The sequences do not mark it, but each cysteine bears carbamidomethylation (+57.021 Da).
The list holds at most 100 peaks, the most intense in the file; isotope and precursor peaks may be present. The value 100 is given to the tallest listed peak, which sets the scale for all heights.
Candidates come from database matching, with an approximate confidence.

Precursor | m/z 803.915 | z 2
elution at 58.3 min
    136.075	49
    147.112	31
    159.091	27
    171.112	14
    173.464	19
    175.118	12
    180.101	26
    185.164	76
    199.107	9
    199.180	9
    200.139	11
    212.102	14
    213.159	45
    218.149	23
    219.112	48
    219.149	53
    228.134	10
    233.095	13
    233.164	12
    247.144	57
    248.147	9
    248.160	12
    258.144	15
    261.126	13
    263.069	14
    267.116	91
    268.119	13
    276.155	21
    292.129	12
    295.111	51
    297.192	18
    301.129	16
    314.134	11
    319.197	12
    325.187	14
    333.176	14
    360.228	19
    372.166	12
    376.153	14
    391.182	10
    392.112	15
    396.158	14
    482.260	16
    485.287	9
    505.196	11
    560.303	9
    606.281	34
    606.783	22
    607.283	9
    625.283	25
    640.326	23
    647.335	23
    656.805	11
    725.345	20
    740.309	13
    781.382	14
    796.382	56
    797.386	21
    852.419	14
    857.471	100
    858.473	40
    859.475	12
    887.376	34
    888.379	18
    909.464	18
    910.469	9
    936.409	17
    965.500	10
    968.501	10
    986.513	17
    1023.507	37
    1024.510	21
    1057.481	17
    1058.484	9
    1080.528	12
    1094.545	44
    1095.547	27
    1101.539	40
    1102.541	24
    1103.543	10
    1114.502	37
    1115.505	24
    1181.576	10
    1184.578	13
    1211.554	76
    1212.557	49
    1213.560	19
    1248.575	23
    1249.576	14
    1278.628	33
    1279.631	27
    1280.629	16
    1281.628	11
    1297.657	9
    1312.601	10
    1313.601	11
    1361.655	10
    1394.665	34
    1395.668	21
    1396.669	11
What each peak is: 147.112 is y1; 248.160 is y2; 319.197 is y3; 482.260 is y4; 725.345 is y6; 796.382 is y7; 909.464 is y8; 1023.507 is y9; 1094.545 is y10; 1394.665 is y13; 213.159 is b2; 185.164 is a2; 228.134 is int(LGG); 301.129 is int(GGW); 372.166 is int(WAN); 136.075 is Y immonium; 159.091 is W immonium; 797.386 is y7 isotope; 910.469 is y8 isotope; 1024.510 is y9 isotope; 1095.547 is y10 isotope; 1395.668 is y13 isotope; 1396.669 is y13 2nd isotope
Best hit: VLGGWANIANEYATK
Reliability: almost certain, 99%
Modifications: none
Elemental formula: C73H111N19O22
Share of listed intensity explained: 27%
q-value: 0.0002
Residues whose order the peaks leave open: V1-L2, G3-W5, N10-E11
Looks chimeric with: YMTPGGIFDAYDEK, charge 2, m/z 803.86; its peaks: 276.155 is y2; 295.111 is b2; 391.182 is y3; 396.158 is b3; 625.283 is y5; 740.309 is y6; 887.376 is y7; 1057.481 is y9; 1114.502 is y10; 1211.554 is y11; 1312.601 is y12

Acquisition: The peptides come from proteins digested with trypsin. The measurements used Orbitrap Fusion as the mass spectrometer and HCD for fragmentation.